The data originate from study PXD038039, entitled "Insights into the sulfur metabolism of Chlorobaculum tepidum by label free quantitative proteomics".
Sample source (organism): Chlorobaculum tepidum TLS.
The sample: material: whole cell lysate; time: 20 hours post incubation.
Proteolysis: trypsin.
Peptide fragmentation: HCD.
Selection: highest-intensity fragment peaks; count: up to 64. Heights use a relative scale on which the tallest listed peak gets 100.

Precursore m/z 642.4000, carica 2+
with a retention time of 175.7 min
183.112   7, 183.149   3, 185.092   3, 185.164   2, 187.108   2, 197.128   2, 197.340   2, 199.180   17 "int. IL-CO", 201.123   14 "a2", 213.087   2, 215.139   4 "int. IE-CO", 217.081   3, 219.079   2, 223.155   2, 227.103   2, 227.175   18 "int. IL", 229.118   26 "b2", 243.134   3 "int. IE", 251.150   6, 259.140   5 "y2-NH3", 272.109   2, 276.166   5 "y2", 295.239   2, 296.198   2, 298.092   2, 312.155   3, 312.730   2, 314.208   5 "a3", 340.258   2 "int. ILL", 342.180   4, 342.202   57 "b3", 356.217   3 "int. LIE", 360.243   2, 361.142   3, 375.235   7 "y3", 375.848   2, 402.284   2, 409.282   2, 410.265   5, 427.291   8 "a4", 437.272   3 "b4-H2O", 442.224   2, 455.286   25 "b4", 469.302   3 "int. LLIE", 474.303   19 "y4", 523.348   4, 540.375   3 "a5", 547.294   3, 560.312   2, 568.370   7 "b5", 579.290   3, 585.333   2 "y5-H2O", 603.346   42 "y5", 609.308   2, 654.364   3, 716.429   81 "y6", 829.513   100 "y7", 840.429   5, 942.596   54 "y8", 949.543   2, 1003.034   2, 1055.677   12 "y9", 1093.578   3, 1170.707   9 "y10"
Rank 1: LDILLIEVVTR 0.99
Precursor mass error: -0.5 ppm | Share of listed intensity explained: 84% | Cleavages seen: 9 of 10 | Protein: Phosphoribosylaminoimidazole-succinocarboxamide synthase (purC, Q8KDT4) | Residues: 84-94 | Taxon: Chlorobaculum tepidum